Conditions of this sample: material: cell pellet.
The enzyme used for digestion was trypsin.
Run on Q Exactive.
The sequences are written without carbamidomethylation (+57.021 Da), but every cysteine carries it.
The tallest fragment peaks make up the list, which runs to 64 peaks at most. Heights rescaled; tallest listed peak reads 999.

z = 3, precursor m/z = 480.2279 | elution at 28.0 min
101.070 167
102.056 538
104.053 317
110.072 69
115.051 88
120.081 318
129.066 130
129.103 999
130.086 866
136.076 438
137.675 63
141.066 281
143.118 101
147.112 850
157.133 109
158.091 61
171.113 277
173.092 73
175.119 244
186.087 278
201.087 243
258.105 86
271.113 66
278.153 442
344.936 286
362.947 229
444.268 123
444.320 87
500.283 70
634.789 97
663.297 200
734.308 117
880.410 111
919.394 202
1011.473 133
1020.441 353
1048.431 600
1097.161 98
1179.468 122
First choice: LGGAEMSRTEEMK (high, 99%)
Chemical formula: C57H99N17O22S2; Cleavages seen: 6 of 12; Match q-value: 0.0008; Measured neutral mass: 1437.662 Da; Residues whose order the peaks leave open: G3-E5, S7-E11
Interpreted peaks:
- 147.112: y1
- 278.153: y2
- 880.410: y7
- 1011.473: y8
- 634.789: y11^2+
- 663.297: y12^2+
- 171.113: b2
- 129.103: y1-H2O
- 130.086: y1-NH3
- 143.118: a2
- 186.087: int(GGA)
- 102.056: Imm-E
- 104.053: Imm-M